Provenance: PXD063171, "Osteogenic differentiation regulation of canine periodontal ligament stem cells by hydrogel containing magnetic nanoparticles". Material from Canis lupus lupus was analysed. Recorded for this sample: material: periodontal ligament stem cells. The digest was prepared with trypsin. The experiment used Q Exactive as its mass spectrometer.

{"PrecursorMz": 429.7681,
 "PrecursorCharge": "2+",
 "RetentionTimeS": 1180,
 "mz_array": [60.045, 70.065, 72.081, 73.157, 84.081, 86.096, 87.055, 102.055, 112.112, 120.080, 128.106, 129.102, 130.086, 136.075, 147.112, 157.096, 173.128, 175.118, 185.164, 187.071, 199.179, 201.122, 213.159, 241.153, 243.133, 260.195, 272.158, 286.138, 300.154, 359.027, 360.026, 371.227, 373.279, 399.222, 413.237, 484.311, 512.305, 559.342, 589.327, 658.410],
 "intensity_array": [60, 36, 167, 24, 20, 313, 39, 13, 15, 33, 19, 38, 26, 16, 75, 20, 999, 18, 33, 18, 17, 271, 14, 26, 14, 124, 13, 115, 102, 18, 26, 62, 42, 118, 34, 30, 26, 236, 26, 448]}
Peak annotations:
147.112 → y_1 +K
260.195 → y_2 +I
373.279 → y_3 +I
559.342 → y_5 +GE
658.410 → y_6 +V
201.122 → b_2 +SL
129.102 → y_1-H2O
130.086 → y_1-NH3
484.311 → y_4-H2O
60.045 → a_1
173.128 → a_2
157.096 → internal VG
185.164 → internal LV-CO
187.071 → internal GE
213.159 → internal LV
243.133 → internal EI
286.138 → internal VGE
300.154 → internal GEI
399.222 → internal LVGE
413.237 → internal GEII
72.081 → imm(V)
84.081 → imm(K-NH3)
86.096 → imm(L/I)
102.055 → imm(E)
ID: SLVGEIIK
Confidence in the match: 0.99
PTMs: none | Molecular formula: C39H71N9O12 | Monoisotopic mass: 857.5222 Da | Share of listed intensity explained: 89% | Bonds covered: 5 of 7 | Protein match: Nucleoside diphosphate kinase A (NME1, Q50KA9) | Protein positions: 19-26 | Protein's organism: Canis lupus | Observed mass: 857.522 Da